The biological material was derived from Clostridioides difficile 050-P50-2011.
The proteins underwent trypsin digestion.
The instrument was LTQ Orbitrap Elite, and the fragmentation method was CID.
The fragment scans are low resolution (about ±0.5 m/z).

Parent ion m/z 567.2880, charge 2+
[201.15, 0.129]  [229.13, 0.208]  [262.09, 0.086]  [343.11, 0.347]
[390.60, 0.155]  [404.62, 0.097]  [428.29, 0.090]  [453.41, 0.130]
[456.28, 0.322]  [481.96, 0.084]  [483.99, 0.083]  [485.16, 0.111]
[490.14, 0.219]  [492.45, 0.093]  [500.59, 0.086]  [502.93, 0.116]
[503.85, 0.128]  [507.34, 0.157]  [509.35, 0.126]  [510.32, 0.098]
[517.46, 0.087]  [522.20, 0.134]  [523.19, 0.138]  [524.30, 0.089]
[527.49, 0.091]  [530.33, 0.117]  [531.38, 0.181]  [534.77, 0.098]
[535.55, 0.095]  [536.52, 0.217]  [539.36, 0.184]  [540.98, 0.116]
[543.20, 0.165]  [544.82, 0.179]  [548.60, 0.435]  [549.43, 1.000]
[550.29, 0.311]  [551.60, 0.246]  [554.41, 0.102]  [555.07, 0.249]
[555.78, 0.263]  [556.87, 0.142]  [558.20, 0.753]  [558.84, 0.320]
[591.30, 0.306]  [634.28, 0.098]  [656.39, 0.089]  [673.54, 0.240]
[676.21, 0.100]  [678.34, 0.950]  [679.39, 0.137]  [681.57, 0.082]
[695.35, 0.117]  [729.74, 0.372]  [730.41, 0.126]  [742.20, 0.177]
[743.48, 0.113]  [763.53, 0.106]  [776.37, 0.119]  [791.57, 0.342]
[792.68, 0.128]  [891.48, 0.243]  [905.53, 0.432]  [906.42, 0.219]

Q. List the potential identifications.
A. DLNLSTDLDK (prob. 0.99)

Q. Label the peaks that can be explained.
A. 201.15 is a2; 229.13 is b2; 262.09 is y2; 343.11 is b3; 428.29 is a4; 453.41 is y8++; 456.28 is b4; 490.14 is y4; 543.20 is b5; 558.20 is precursor-H2O++; 591.30 is y5; 678.34 is y6; 679.39 is y6 isotope; 791.57 is y7; 792.68 is y7 isotope; 905.53 is y8; 906.42 is y8 isotope

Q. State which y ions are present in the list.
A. y2, y4, y5, y6, y7 and y8.